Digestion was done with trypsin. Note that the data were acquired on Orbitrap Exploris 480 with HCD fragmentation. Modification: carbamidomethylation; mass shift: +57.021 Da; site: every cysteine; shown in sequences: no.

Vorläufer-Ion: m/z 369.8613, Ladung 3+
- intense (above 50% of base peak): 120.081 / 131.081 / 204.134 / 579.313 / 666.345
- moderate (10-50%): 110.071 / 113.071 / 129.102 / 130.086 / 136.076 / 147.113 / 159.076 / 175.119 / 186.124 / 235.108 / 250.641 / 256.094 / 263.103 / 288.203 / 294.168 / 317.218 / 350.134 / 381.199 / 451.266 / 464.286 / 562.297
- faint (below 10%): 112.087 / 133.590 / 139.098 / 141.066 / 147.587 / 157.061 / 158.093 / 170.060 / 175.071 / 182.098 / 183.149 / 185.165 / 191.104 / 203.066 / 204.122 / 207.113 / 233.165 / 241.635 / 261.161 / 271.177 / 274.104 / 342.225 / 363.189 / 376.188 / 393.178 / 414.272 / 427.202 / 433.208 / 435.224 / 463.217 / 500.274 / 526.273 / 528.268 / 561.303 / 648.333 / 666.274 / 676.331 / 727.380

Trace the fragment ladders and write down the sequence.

A neutral mass of 1106.562 Da follows from the precursor at m/z 369.8613 with charge 3+.

y series, read from the C-terminus, beginning at water plus a proton (19.018):
y1 175.119: +156.101 = R
y2 288.203: +113.084 = L/I
y3 451.266: +163.063 = Y
y5 727.380: +276.114 = a gap that fits E + F (order open)
The last y ion falls 380.19 short of MH+, which corresponds to residues not identified by this step

b series from the N-terminal end, starting value H+ (1.007):
b2 294.168: +293.161 = a gap that fits H + R (order open)
b3 381.199: +87.031 = S
b4 528.268: +147.069 = F

Joining the ladders at b 528.268 and y 451.266: 129.04 = E

Partial sequence: [293.161 Da]SFEYLR. Mass does not tell L from I, so L stands for either.

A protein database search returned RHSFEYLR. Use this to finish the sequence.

293.161 Da is RH, whose residues add up to 293.160.
Its calculated mass is 1106.562 Da, and the precursor gives 1106.562.

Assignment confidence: very high
Peak identities:
110.071: H immonium
112.087: R-NH3 immonium
120.081: F immonium
136.076: Y immonium
147.587: b2++
158.093: y1-NH3
175.119: y1
182.098: b3-H2O++
191.104: b3++
271.177: y2-NH3
288.203: y2
294.168: b2
363.189: b3-H2O
381.199: b3
451.266: y3
500.274: a4
528.268: b4
562.297: y4-H2O
727.380: y5